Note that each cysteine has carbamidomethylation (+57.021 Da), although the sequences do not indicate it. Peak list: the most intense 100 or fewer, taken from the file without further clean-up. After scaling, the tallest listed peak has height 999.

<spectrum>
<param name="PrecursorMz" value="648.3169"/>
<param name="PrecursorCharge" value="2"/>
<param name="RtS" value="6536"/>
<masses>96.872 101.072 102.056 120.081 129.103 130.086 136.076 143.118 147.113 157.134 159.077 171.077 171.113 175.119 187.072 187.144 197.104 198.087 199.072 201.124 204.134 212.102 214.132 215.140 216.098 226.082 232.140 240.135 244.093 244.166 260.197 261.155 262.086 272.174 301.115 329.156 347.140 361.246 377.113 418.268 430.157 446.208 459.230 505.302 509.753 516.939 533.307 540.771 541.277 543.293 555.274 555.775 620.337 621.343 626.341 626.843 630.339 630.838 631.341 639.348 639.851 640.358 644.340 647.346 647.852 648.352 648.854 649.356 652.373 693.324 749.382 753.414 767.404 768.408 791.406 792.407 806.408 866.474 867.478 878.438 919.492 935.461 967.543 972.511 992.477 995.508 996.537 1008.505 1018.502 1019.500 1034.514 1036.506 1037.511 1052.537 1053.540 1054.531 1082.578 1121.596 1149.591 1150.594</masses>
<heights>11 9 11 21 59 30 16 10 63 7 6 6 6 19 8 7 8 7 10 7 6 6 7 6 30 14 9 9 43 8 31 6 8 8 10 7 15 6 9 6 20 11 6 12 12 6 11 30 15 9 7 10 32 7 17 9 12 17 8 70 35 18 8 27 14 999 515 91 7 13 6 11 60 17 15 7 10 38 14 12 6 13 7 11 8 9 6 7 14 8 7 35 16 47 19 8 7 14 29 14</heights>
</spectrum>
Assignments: 175.119: y1 +R | 533.307: y5 | 620.337: y6 +S | 767.404: y7 +F | 866.474: y8 +V | 995.508: y9 +E | 1052.537: y10 +G | 244.093: b2 +NE | 301.115: b3 +G | 430.157: b4 +E | 226.082: b2-H2O | 216.098: a2 | 102.056: immonium E | 120.081: immonium F | 621.343: y6 13C | 768.408: y7 13C | 867.478: y8 13C | 1053.540: y10 13C
Top candidate: NEGEVFSGSITR
Chance of being right: 99%
Calculated mass: 1294.6153 Da | Intensity explained: 14%

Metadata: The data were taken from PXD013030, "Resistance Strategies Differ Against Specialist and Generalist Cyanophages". Conditions of this sample: organism: Synechococcus; treatment: cyanophage infection. The proteins underwent trypsin digestion. Instrument used: Q Exactive. Fragmentation used: HCD.